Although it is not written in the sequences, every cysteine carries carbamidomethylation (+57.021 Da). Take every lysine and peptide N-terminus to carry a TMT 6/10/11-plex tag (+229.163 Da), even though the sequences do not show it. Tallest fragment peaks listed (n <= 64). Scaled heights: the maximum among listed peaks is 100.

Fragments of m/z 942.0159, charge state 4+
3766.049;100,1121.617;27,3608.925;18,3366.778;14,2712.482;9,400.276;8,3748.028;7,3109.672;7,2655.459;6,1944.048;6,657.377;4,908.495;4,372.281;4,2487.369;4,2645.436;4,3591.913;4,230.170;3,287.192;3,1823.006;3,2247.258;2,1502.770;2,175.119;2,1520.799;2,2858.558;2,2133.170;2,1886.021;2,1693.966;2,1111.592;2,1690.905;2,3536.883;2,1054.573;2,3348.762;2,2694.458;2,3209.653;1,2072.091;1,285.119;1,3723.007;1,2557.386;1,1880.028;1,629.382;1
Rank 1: GLP(ox)GSP(ox)GNIGPAGKEGPVGLP(ox)GIDGRP(ox)GPIGPAGAR
Estimated confidence: very weak
Fragment assignments: 175.119 y1; 908.495 y10; 1121.617 y12; 1886.021 y20; 2072.091 y22; 2557.386 y25; 287.192 b1; 400.276 b2; 657.377 b5; 1054.573 b9; 1111.592 b10; 1693.966 b14; 1823.006 b15; 1880.028 b16; 2133.170 b19; 1502.770 y16-NH3; 2694.458 y27-NH3; 3348.762 y34-NH3; 372.281 a2; 629.382 a5; 285.119 P(ox)GN internal; 230.170 intact tag

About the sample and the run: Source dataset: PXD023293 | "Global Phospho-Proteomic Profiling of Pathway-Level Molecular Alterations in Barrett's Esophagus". Species sampled: Homo sapiens. The sample: material: esophageal biopsy; multiplexed: Barrett's esophagus, paired adjacent normal and non-Barrett's control biopsies. Enzyme: trypsin. The spectra were recorded on Q Exactive HF-X. Note that fragments of known charge are reported as if singly charged.